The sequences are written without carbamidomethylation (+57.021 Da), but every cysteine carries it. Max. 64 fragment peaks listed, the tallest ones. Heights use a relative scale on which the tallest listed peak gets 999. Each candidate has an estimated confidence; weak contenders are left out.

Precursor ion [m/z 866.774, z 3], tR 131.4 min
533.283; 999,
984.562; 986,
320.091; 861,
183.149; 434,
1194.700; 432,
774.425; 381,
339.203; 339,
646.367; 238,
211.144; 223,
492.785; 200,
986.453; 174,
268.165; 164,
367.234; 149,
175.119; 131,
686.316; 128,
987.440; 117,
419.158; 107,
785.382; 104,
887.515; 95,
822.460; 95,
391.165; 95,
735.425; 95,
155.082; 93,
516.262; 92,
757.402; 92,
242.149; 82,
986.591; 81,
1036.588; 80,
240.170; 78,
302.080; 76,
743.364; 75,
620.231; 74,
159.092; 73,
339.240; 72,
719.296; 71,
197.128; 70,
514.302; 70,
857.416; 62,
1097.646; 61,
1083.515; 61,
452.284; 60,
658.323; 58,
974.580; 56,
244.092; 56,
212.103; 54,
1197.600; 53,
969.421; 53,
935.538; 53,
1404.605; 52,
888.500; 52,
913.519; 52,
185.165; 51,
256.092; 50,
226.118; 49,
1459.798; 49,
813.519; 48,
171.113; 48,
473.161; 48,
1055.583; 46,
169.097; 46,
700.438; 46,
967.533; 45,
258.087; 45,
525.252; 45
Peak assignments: int. PG (155.082); int. GI (171.113); y1 (175.119); int. PL-CO (183.149); int. VP (197.128); int. PL (211.144); int. IQ (242.149); int. NE (244.092); b3-CH4SO (256.092); int. PGI (268.165); b3-H2O (302.080); b3 (320.091); int. PIQ (339.203); int. VPGI (367.234); a4 (391.165); b4 (419.158); int. LPIQ (452.284); y8++ (492.785); int. PGIVF (514.302); y4-NH3 (516.262); y4 (533.283); y5 (646.367); a7 (658.323); b7 (686.316); y6-NH3 (757.402); y6 (774.425); b8 (785.382); y7 (887.515); y8-NH3 (967.533); y8 (984.562); y9 (1097.646); y10 (1194.700); b14 (1404.605)
Interpretation: DGM(ox)VPGIVFGGDNEPLPIQIPFNR
Estimated confidence: 0.99
Intensity explained: 78%
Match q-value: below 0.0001
Source protein: Large ribosomal subunit protein bL25 (rplY, Q5LV90)
Measured neutral mass: 2597.300 Da

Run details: The study's record names Alteromonas macleodii and Ruegeria pomeroyi DSS-3. Experimental condition: strain: DSS-3; material: cells; medium: glucose + acetate. Digestion: trypsin. For these measurements the instrument was Orbitrap Fusion.